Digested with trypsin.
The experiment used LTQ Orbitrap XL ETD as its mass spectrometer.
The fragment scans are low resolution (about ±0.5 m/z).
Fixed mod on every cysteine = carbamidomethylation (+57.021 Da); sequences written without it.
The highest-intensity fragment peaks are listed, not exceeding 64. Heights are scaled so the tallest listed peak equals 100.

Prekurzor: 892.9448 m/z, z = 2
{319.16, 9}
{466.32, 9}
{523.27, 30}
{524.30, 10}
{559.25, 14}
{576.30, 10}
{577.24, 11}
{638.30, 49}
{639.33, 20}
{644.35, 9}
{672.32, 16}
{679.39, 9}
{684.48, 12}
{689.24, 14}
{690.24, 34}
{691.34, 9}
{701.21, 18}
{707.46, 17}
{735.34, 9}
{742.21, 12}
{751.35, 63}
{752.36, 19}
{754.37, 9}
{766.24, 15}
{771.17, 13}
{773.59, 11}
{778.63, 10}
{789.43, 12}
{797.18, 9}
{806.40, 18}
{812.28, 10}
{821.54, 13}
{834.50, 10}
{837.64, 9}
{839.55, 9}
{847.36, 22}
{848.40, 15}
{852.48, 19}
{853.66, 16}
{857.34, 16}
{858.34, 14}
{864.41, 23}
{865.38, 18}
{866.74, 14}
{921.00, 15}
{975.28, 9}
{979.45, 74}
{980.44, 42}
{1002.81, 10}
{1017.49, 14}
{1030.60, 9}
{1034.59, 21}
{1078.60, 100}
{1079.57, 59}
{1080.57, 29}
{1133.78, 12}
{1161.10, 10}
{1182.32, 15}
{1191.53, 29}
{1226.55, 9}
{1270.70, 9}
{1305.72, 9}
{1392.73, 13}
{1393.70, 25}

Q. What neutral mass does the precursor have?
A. 1783.875 Da, found by subtracting 1.00728 from the m/z and multiplying the difference by 2.

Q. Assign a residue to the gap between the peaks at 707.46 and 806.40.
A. They sit 98.94 apart, and that matches valine (V) (residue mass 99.07).

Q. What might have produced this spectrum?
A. YSAASNIVDILDGFSGR (prob. 99%)

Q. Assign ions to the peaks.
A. y3 = 319.16, y4 = 466.32, y5 = 523.27, y6 = 638.30, y7 = 751.35, y8 = 864.41, y9 = 979.45, y10 = 1078.60, y11 = 1191.53, y12 = 1305.72, y13 = 1392.73, b7 = 707.46, b8 = 806.40, b10 = 1034.59, b6-H2O = 576.30, b6-NH3 = 577.24, b7-H2O = 689.24, b7-NH3 = 690.24, b8-NH3 = 789.43, b10-NH3 = 1017.49, a7 = 679.39, y5 iso1 = 524.30, y6 iso1 = 639.33, b7-NH3 iso1 = 691.34, y7 iso1 = 752.36, y9 iso1 = 980.44, y10 iso1 = 1079.57

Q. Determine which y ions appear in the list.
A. y3, y4, y5, y6, y7, y8, y9, y10, y11, y12 and y13.

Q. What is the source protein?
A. Putative retrotransposon hot spot (RHS) protein (C3747_300g8, A0A2V2V9W8), residues 501 to 517 (other genes whose proteins hold it: 4).

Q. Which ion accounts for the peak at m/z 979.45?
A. The ion y9 accounts for m/z 979.45: the last 9 residues (DILDGFSGR), charge 1+.

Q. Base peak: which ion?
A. The peak at m/z 1078.60 comes from y10, that is, the last 10 residues (VDILDGFSGR), charge 1+.